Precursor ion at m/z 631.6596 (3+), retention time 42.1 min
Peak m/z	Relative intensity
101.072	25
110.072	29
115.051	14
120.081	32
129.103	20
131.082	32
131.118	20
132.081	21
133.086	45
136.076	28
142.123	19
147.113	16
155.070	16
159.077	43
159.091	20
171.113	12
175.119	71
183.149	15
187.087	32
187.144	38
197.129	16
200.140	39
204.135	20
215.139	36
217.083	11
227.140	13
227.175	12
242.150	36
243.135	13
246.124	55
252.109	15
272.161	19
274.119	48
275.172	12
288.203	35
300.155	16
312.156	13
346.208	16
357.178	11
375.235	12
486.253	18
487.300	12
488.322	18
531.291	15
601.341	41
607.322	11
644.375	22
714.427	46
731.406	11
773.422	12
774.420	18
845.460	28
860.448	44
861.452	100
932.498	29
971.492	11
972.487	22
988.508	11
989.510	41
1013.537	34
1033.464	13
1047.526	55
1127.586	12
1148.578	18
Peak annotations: 110.07 is imm(H) | 159.09 is imm(W) | 175.12 is y1 | 246.12 is a2 | 274.12 is b2 | 357.18 is internal NEL | 375.24 is y3 | 488.32 is y4 | 731.41 is y6 | 845.46 is y7 | 1013.54 is y9 | 1127.59 is y10
Interpretation: SWIELHNPANNELVTR (0.99)
Modifications: none
Intensity explained: 21%
Cleavages seen: 8 of 15
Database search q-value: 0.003
Measured neutral mass: 1891.957 Da
Order taken from the database: S1-W2, I3-H6, P8-A9, N11-E12, V14-T15
Further peaks fit a co-eluting peptide: SALQSELNELR (2+, m/z 630.33): 159.08 is b2 | 272.16 is b3 | 288.20 is y2 | 531.29 is y4 | 644.38 is y5 | 860.45 is y7 | 988.51 is y8

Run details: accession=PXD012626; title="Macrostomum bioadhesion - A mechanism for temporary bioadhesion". Sample source (organism): Macrostomum lignano. Recorded for this sample: strain: DV1; material: tail tissue; extract: deglycosylated. The proteins were cleaved with trypsin. The instrument was Q Exactive, and the fragmentation method was HCD.